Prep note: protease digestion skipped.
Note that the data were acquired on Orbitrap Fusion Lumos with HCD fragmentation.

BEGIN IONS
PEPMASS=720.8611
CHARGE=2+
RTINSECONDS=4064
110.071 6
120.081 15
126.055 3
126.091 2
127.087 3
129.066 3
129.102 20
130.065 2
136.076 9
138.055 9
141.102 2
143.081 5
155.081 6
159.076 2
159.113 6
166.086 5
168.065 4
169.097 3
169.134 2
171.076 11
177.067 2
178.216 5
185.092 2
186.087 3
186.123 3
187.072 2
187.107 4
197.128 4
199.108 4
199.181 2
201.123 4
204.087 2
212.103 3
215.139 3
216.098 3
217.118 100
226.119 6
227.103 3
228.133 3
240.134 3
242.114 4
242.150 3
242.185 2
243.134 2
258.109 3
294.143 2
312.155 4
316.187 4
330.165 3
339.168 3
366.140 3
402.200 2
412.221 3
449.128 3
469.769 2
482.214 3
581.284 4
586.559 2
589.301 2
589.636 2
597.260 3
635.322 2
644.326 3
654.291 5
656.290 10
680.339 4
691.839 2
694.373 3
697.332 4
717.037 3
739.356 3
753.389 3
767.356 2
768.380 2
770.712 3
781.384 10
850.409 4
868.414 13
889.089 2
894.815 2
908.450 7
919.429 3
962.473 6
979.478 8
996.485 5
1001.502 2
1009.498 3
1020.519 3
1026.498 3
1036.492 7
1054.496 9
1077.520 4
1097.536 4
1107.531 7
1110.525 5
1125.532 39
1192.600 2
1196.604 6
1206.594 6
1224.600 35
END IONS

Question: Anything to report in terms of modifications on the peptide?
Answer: No, nothing to report.

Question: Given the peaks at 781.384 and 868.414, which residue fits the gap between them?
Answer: The step is 87.030; serine (S) has residue mass 87.032 and matches it.

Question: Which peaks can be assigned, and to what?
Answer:
217.118: y2 +PT
316.187: y3 +V
644.326: b6
781.384: b7 +H
868.414: b8 +S
1054.496: b9 +W
1125.532: b10 +A
1224.600: b11 +V
199.108: y2-H2O
171.076: b2-H2O
850.409: b8-H2O
1036.492: b9-H2O
1107.531: b10-H2O
1206.594: b11-H2O
753.389: a7
1026.498: a9
1097.536: a10
1196.604: a11
169.134: int VP-CO
197.128: int VP
216.098: int SQ
482.214: int HSWA
110.071: Imm-H

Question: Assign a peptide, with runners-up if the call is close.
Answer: TSQDVLHSWAVPT [high, 99%]
Likely interfering peptide: ESIMATEDRQLF, charge 2, m/z 720.35; its peaks: y1 166.086, b3 330.165, y7 908.450, y8 979.478, y9 1110.525